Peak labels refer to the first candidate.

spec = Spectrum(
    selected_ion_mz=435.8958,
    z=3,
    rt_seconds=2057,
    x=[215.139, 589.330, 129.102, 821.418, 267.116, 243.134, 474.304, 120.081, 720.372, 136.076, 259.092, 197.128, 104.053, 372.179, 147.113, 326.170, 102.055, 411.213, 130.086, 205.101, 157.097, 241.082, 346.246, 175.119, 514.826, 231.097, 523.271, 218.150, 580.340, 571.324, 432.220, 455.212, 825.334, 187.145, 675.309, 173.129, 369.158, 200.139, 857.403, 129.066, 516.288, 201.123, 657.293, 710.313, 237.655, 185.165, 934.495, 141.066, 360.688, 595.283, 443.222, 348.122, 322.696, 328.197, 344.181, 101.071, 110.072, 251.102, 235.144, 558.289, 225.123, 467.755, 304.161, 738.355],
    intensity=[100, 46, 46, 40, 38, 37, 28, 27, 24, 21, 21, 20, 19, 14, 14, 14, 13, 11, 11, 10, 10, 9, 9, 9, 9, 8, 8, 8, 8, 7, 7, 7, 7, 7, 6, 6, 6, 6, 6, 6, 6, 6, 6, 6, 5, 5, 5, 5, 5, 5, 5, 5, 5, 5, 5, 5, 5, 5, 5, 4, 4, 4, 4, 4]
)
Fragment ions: 215.139 a2, 589.330 y6, 129.102 y1-H2O, 821.418 y8, 243.134 b2, 474.304 y5, 720.372 y7, 259.092 EE internal, 104.053 Imm-M, 372.179 b3, 147.113 y1, 102.055 Imm-E, 411.213 y8^2, 130.086 y1-NH3, 241.082 EE-H2O internal, 346.246 y3, 231.097 EE-CO internal, 523.271 y10-H2O^2, 218.150 y2, 571.324 y6-H2O, 200.139 y2-H2O, 129.066 GA internal, 201.123 y2-NH3, 237.655 y5^2, 934.495 y9, 360.688 y7^2, 348.122 TMD internal, 328.197 GAKA internal, 344.181 a3, 101.071 GA-CO internal, 225.123 b2-H2O, 467.755 y9^2
Interpretation: LEEITMDGAKAK
Reliability: 99%
Modifications: none
Monoisotopic mass: 1304.6646 Da
Precursor error: +0.7 ppm
Share of listed intensity explained: 65%
Observed mass: 1304.666 Da

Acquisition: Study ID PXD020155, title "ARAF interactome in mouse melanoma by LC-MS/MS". The material is from Mus musculus. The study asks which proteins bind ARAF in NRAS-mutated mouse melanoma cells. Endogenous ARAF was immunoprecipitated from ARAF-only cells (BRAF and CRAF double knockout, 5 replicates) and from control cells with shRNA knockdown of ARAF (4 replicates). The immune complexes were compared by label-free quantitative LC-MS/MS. The sample: strain: NRAS-mutated mouse melanoma cells; material: cultured melanoma cells; medium: HAM F-12 with 10% fetal bovine serum; extract: anti-ARAF immunoprecipitation, on-bead tryptic digest. Cleaved with trypsin. Spectra were recorded on Q Exactive HF-X using HCD fragmentation.